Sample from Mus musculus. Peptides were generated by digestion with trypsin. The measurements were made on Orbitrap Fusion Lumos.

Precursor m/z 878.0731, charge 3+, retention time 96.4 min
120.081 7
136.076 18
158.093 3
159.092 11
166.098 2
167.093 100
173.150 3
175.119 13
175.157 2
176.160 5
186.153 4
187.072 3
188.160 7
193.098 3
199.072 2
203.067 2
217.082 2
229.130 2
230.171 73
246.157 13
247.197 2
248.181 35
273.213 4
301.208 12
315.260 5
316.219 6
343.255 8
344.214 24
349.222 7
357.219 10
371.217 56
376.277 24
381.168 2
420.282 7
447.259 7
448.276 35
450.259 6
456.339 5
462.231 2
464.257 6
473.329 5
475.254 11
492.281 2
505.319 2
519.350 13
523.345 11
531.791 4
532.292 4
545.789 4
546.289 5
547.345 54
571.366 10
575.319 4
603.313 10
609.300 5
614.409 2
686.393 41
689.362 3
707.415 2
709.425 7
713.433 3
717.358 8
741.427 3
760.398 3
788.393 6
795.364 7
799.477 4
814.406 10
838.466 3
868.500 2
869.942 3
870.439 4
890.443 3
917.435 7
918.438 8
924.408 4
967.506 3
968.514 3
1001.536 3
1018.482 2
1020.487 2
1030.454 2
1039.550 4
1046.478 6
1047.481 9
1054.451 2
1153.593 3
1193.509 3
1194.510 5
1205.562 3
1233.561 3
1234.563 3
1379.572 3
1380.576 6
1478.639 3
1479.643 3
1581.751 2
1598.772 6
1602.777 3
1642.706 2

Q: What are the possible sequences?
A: [TMT6plex]-AFVH[Carbamidomethyl]WYVGEGM[Oxidation]EEGEFSEAR (good, 90%)

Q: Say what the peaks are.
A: 175.119: y1, 246.157: y2, 462.231: y4, 609.300: y5, 795.364: y7, 924.408: y8, 301.208: b1, 448.276: b2, 547.345: b3, 741.427: b4, 371.217: b4²⁺, 464.257: b5²⁺, 545.789: b6²⁺, 158.093: y1-NH3, 229.130: y2-NH3, 1193.509: y11-CH4SO, 1379.572: y13-CH4SO, 1478.639: y14-CH4SO, 273.213: a1, 420.282: a2, 519.350: a3, 713.433: a4, 120.081: imm. F, 136.076: imm. Y, 159.092: imm. W, 230.171: cleaved tag, 546.289: b6²⁺ 13C, 1479.643: y14-CH4SO 13C

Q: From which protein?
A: Tubulin alpha-1A chain (Tuba1a, P68369), residues 403 to 422; number of other genes with the same peptide: 6.